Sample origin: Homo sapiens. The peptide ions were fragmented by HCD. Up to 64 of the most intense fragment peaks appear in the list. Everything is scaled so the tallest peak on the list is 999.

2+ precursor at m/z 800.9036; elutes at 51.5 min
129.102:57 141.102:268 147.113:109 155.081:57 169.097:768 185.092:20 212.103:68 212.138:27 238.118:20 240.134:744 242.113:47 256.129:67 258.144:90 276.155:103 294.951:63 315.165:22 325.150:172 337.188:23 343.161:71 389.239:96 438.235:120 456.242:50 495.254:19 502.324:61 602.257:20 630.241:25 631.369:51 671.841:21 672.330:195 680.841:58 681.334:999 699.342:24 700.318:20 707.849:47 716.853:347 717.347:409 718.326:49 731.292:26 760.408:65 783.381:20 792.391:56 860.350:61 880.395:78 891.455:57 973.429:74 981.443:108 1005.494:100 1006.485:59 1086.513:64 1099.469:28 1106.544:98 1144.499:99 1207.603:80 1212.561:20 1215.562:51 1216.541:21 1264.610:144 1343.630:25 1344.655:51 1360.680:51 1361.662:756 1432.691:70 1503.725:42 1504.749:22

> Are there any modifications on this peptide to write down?
Yes. Mods: deamidation on Q11.

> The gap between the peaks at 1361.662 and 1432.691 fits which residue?
The residue mass of alanine (A) is 71.037, which matches the gap of 71.029.

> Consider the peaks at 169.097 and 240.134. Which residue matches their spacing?
Spacing 71.037 -> alanine (A), residue mass 71.037.

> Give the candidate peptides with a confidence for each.
PAAPGTTNMEQ[+0.9840]LLEK [high, 90%]

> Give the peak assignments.
147.113 y1, 276.155 y2, 389.239 y3, 502.324 y4, 631.369 y5, 760.408 y6, 891.455 y7, 1005.494 y8, 1106.544 y9, 1264.610 y11, 1361.662 y12, 681.334 y12^2, 1432.691 y13, 716.853 y13^2, 1503.725 y14, 169.097 b2, 240.134 b3, 337.188 b4, 495.254 b6, 1099.469 b11, 1212.561 b12, 129.102 y1-H2O, 258.144 y2-H2O, 672.330 y12-H2O^2, 707.849 y13-H2O^2, 141.102 a2, 212.138 a3, 792.391 parent-NH3^2, 155.081 internal PG, 238.118 internal PGT-H2O, 256.129 internal PGT, 602.257 internal PGTTNM

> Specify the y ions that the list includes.
y1, y2, y3, y4, y5, y6, y7, y8, y9, y11, y12, y13 and y14.

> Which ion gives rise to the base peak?
That peak, m/z 681.334, is y12^2: the last 12 residues (PGTTNMEQLLEK), charge 2+.

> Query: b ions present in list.
b2, b3, b4, b6, b11 and b12.